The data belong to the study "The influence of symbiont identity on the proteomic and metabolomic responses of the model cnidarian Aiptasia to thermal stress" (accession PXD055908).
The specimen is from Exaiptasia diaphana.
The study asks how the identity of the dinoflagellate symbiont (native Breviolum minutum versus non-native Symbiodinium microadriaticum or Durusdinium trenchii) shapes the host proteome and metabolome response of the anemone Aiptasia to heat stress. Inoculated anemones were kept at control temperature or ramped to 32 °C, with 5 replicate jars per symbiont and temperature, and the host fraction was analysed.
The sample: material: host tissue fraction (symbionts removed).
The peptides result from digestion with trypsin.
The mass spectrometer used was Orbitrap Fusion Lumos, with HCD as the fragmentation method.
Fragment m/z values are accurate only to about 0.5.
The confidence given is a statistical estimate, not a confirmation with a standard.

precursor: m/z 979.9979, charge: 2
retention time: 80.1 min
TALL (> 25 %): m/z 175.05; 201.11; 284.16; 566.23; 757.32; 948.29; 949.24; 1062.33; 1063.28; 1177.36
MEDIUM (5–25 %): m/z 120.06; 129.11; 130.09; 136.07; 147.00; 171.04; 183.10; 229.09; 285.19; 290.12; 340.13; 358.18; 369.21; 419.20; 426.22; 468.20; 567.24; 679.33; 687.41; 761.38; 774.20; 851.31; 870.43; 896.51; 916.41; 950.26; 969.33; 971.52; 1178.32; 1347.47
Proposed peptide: IGIIGGTGIDNPD[+57.0215]IFEDR
ID confidence: 90%
Mass error: +3.4 ppm
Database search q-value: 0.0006
Stretches of unproven order: I1-G2, I4-T7, G8-I9
Fragment annotation:
m/z 120.06: imm(F)
m/z 171.04: b2
m/z 175.05: y1
m/z 284.16: b3
m/z 290.12: y2
m/z 369.21: a4
m/z 419.20: y3
m/z 426.22: a5
m/z 566.23: y4
m/z 567.24: y4 isotope
m/z 679.33: y5
m/z 851.31: y6
m/z 948.29: y7
m/z 949.24: y7 isotope
m/z 1062.33: y8
m/z 1063.28: y8 isotope
m/z 1177.36: y9
m/z 1178.32: y9 isotope
m/z 1347.47: y11